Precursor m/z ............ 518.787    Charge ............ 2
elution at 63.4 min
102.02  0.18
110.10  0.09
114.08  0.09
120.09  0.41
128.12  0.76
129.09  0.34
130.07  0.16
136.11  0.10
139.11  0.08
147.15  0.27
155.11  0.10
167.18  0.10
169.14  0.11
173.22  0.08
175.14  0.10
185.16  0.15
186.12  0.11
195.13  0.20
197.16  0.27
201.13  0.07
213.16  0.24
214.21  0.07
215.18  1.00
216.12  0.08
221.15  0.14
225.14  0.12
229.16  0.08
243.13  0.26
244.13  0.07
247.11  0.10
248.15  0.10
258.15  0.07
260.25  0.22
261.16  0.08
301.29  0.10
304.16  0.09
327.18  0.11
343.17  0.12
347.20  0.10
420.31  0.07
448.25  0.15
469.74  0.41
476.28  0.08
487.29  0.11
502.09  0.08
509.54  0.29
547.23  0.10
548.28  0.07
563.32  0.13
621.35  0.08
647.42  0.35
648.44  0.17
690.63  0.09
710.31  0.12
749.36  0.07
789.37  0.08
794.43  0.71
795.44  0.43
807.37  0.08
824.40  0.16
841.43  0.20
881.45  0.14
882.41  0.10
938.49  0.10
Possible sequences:
1. [Acetyl]-SLFSNVVTK (moderate, 70%)
Observed mass: 1035.559 Da
Ions assigned:
215.18,a2+
794.43,y7+
795.44,y7+ 13C
120.09,immonium F
647.42,y6+
147.15,y1+
243.13,b2+
102.02,a1+
648.44,y6+ 13C
563.32,a5+
225.14,b2-H2O+
248.15,y2+
347.20,y3+
789.37,b7+

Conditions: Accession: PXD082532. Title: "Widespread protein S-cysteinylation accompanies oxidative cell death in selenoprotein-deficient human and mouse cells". Species listed for the study: Homo sapiens and Mus musculus. Sample details: extract: in-gel tryptic digest. The protease used was trypsin. The measurements used Orbitrap Fusion Lumos as the mass spectrometer and HCD for fragmentation. Fragment tolerance: 0.5 m/z.